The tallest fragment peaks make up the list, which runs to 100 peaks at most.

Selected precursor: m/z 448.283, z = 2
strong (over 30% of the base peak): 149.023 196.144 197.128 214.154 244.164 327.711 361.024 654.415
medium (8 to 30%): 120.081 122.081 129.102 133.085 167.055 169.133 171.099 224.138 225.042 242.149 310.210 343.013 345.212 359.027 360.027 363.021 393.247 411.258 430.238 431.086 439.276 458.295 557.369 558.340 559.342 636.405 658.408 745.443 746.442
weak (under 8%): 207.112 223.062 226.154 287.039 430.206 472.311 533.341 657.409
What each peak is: 654.415 = y(6), 327.711 = y(6) 2+, 214.154 = a(2), 244.164 = y(2), 411.258 = PVIT internal, 224.138 = b(2)-H2O, 458.295 = y(4), 345.212 = y(3), 439.276 = precursor-H2O 2+, 242.149 = b(2), 310.210 = LPV internal, 129.102 = y(1)-H2O, 636.405 = y(6)-H2O, 226.154 = y(2)-H2O, 533.341 = b(5)-H2O
Best match: QLPVITPK, 0.99
Modifications: none
Formula: C42H74N10O11
Backbone bonds with an ion: 4 of 7
Protein's organism: Spironucleus salmonicida

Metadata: Species of origin: Spironucleus salmonicida. Experimental condition: extract: native anti-HA co-immunoprecipitation eluate. The peptides result from digestion with trypsin. Data acquired on Orbitrap Fusion Lumos.